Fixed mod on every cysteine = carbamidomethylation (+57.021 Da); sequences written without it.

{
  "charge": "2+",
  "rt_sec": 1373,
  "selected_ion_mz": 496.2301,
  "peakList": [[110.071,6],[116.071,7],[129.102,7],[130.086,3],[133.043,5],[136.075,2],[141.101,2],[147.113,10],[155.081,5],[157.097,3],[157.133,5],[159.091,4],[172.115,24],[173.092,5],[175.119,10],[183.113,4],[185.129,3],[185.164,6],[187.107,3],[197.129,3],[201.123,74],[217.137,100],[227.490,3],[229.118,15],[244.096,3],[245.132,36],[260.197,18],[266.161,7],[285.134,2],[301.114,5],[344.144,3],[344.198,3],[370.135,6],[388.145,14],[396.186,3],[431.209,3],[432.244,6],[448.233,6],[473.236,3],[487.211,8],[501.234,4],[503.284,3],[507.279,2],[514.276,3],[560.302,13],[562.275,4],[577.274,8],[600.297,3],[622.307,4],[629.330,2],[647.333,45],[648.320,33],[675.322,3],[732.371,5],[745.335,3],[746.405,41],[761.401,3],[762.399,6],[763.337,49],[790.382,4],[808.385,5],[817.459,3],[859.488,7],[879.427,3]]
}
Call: DLDAECLR
Estimated confidence: firm
Modified residues: only the fixed ones
Theoretical neutral mass: 990.4440 Da
Precursor error: +1.6 ppm
Matched intensity: 30%
Cleavages seen: 5 of 7
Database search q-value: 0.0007
Protein: Keratin, type II cytoskeletal 80 (KRT80, A0JND2)
Position in protein: 191-198
Taxon: Bos taurus
Observed mass: 990.446 Da
Stretches of unproven order: D1-L2, C6-L7
Annotation:
ion	m/z
immonium C(cam)	133.043
y1	175.119
a2	201.123
b2	229.118
b3	344.144
y3-17	431.209
y3	448.233
y4	577.274
y5	648.320
y6-18	745.335
y6	763.337
Likely also present: MLVSGAGDIK, 2+, precursor 495.77. Ions: y1 147.113, b2 245.132, y2 260.197, b3 344.198, y4 432.244, y5 503.284, y6 560.302, y7 647.333, y8 746.405, y9 859.488

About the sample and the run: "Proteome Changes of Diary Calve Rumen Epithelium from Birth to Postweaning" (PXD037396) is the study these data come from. Derived from Bos taurus. Conditions of this sample: strain: Holstein; material: rumen epithelium. Digestion: trypsin. Instrument used: Q Exactive HF. Fragmentation used: HCD.